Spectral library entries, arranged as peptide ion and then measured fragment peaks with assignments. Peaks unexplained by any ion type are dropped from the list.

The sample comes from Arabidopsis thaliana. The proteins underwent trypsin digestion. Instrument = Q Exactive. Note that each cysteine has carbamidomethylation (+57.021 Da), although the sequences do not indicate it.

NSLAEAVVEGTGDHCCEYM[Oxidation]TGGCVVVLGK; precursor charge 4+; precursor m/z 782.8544
-----
129.103	0.51 "y1-H2O"
130.087	0.25 "y1-NH3"
136.076	1.00 "Y immonium"
143.118	0.20 "AV-CO internal"
147.114	0.40 "y1"
171.114	0.19 "AV internal"
171.149	0.21 "VV-CO internal"
173.129	0.26 "SL-CO internal"
174.088	0.41 "a2"
185.130	0.20 "LA internal"
199.145	0.18 "VV internal"
201.088	0.58 "AE internal"
201.123	0.31 "SL internal"
202.083	0.72 "b2"
204.135	0.80 "y2"
229.119	0.20 "VE internal"
272.126	0.48 "AEA internal"
297.157	0.43 "b3-H2O"
298.138	0.22 "b3-NH3"
300.156	0.25 "EAV internal"
315.168	0.91 "b3"
317.220	0.75 "y3"
371.193	0.28 "AEAV internal"
386.208	0.28 "b4"
416.289	0.59 "y4"
515.357	0.36 "y5"
586.287	0.24 "b6"
614.425	0.21 "y6"
685.353	0.26 "b7"
831.482	0.39 "y8"
888.504	0.58 "y9"
989.555	0.70 "y10"
1099.966	0.21 "y20-NH3++"
-----
Confidence: very strong